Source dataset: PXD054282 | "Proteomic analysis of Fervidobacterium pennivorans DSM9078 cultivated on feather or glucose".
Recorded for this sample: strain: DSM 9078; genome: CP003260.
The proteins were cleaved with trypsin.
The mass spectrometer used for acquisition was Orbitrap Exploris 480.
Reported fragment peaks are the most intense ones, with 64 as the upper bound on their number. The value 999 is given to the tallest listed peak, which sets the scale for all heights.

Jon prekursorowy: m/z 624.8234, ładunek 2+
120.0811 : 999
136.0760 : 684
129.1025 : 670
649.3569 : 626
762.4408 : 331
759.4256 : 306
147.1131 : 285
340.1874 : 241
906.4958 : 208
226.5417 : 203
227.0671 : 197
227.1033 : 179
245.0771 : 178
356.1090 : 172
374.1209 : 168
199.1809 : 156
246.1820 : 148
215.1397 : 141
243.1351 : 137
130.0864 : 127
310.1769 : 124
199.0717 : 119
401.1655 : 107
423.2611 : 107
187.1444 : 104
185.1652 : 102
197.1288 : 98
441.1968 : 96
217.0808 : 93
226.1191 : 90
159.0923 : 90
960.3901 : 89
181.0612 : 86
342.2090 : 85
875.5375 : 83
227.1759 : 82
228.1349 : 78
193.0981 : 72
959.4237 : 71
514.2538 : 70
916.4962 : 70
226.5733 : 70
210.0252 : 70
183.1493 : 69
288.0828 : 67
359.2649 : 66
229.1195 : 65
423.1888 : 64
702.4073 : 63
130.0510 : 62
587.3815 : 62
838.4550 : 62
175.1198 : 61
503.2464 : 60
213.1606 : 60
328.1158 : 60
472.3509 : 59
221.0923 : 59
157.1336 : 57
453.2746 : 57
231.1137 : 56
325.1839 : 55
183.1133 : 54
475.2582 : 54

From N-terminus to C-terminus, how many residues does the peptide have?
It has 10 residues.

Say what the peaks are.
y1-H2O 129.1025
y1-NH3 130.0864
immonium Y 136.0760
y1 147.1131
a2 217.0808
b2-H2O 227.0671
b2 245.0771
y2 310.1769
y5^2+ 325.1839
LPE internal 340.1874
b3-H2O 356.1090
b3 374.1209
y3 423.2611
EILP internal 453.2746
y5 649.3569
y6 762.4408

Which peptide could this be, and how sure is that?
EDEILPELYK
Est. probability: 99%
Probable second peptide in the scan: INKVYGYEFGDDLLVK [z=3] - b2 228.1349, y2 246.1820, y3 359.2649, y4 472.3509, y5 587.3815, y6 702.4073, y7 759.4256, y8 906.4958